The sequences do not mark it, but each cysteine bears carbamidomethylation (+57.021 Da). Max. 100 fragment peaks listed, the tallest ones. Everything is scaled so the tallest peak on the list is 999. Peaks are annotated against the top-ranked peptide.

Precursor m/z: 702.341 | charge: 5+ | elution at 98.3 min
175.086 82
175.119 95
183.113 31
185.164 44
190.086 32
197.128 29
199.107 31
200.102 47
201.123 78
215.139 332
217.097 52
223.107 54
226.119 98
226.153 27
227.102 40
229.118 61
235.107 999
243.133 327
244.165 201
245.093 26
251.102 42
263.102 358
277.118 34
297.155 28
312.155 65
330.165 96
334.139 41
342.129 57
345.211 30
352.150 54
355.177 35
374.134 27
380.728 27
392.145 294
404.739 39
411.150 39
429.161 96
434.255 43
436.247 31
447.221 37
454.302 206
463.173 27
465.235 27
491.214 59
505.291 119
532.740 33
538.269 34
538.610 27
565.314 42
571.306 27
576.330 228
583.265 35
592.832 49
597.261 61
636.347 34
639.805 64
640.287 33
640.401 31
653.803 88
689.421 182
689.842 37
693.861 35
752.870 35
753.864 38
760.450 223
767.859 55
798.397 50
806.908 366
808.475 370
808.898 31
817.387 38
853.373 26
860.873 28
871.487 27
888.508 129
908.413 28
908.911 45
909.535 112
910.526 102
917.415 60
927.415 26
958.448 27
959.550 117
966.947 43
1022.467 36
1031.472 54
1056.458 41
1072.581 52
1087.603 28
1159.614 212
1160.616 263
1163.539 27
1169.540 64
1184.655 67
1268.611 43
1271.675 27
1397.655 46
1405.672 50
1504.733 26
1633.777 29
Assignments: 175.119: y1 +R; 434.255: y3 +MK; 505.291: y4 +A; 576.330: y5 +A; 345.211: y6^2+ +L; 760.450: y7 +A; 380.728: y7^2+; 888.508: y8 +Q; 959.550: y9 +A; 1087.603: y10 +Q; 1184.655: y11 +P; 592.832: y11^2+; 636.347: y12^2+ +S; 693.861: y13^2+ +D; 806.908: y15^2+ +PE; 263.102: b2 +DF; 392.145: b3 +E; 491.214: b4 +V; 871.487: y8-17; 436.247: y8-17^2+; 798.397: y15-17^2+; 245.093: b2-18; 374.134: b3-18; 235.107: a2; 197.128: int. VP; 199.107: int. PE-28; 200.102: int. QA; 201.123: int. EV-28; 215.139: int. IT; 226.119: int. PQ; 227.102: int. PE; 229.118: int. EV; 277.118: int. FE; 297.155: int. PQA; 342.129: int. PED; 429.161: int. PEDS
Putative IDs:
1. DFEVIEGGPDRDITDHVPEDSPQAQALAAMKR, probability 0.99
PTMs: none | Molecular formula: C149H235N43O53S | Calculated monoisotopic mass: 3506.6736 Da | Bond coverage: 16 of 31 | Species: Ruegeria pomeroyi
Likely also present: LESYTPAWPLPK, charge 2, m/z 701.37; its peaks: 243.133: b2; 244.165: y2; 330.165: b3; 454.302: y4; 808.475: y7; 1072.581: y9; 1159.614: y10

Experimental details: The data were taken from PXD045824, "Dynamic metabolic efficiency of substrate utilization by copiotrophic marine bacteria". Organisms in this study: Alteromonas macleodii and Ruegeria pomeroyi DSS-3. Experimental condition: strain: DSS-3; material: cells; medium: glucose + acetate. Proteins were digested with trypsin. MS/MS acquired on Orbitrap Fusion.